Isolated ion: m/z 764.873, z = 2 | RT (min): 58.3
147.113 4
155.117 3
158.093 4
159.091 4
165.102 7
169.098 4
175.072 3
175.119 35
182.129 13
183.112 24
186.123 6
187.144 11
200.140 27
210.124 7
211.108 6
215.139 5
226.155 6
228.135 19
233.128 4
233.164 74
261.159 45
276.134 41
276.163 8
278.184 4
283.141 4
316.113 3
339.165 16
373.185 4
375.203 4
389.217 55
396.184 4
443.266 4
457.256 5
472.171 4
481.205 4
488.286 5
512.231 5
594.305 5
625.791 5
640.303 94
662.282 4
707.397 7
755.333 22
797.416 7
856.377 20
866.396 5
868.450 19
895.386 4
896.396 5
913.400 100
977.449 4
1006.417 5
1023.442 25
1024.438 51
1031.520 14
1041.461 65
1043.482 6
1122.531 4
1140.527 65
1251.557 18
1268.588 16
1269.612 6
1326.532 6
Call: LFQVQGTDSYNTR
Conf.: near certain, 99%
Runners-up: none found
Elemental formula: C66H101N19O23 | Calculated monoisotopic mass: 1527.7318 Da | Matched intensity: 76% | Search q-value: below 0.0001 | Protein: Villin like (VILL, A0A9L0RFR2) | Residues: 534-546 | Taxon: Equus caballus | Order taken from the database: L1-F2, S9-N11
Fragment matches: y8 at 913.400 | y5 at 640.303 | a2 at 233.164 | y10 at 1140.527 | y9 at 1041.461 | b3 at 389.217 | y9-NH3 at 1024.438 | b2 at 261.159 | int FQ at 276.134 | y1 at 175.119 | int QV-CO at 200.140 | y9-H2O at 1023.442 | y6 at 755.333 | y7 at 856.377 | int QV at 228.135 | y11-NH3 at 1251.557 | y11 at 1268.588 | y2 at 276.163 | y9-H2O 2+ at 512.231 | y11-H2O 2+ at 625.791 | b4 at 488.286 | int FQV at 375.203 | y8-H2O at 895.386 | y3-NH3 at 373.185 | y1-NH3 at 158.093

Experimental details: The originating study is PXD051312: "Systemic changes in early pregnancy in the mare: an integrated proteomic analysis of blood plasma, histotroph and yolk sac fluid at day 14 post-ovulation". The sample under study is from Equus caballus. The protease here was trypsin. Fragmentation: HCD.